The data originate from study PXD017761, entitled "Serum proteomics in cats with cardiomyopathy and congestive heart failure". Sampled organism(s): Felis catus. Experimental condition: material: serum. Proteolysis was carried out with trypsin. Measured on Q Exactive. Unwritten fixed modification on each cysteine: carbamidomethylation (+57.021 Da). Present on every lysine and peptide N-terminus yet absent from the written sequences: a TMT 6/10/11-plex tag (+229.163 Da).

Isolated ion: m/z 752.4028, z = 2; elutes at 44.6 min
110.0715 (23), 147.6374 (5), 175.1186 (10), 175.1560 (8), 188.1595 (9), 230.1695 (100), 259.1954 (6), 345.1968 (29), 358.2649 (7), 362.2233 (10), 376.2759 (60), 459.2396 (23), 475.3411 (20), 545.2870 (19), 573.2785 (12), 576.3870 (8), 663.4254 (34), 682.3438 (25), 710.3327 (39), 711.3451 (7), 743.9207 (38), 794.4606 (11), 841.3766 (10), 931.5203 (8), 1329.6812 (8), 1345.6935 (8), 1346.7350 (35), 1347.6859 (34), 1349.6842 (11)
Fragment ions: [(376.2759, "y(1) +K"), (475.3411, "y(2) +V"), (576.3870, "y(3) +T"), (663.4254, "y(4) +S"), (794.4606, "y(5) +M"), (931.5203, "y(6) +H"), (345.1968, "b(1) +D"), (459.2396, "b(2) +N"), (573.2785, "b(3) +N"), (710.3327, "b(4) +H"), (841.3766, "b(5) +M"), (358.2649, "y(1)-H2O"), (545.2870, "a(3)"), (682.3438, "a(4)"), (110.0715, "immonium H"), (230.1695, "cleaved tag")]
Match: DNNHMSTVK [almost certain]
Chemical formula: C57[13C]8H108N16[15N]2O20S
Calculated monoisotopic mass: 1502.7917 Da
Precursor error: -0.4 ppm
Neutral mass: 1502.791 Da
Order not fixed by the main ion series: none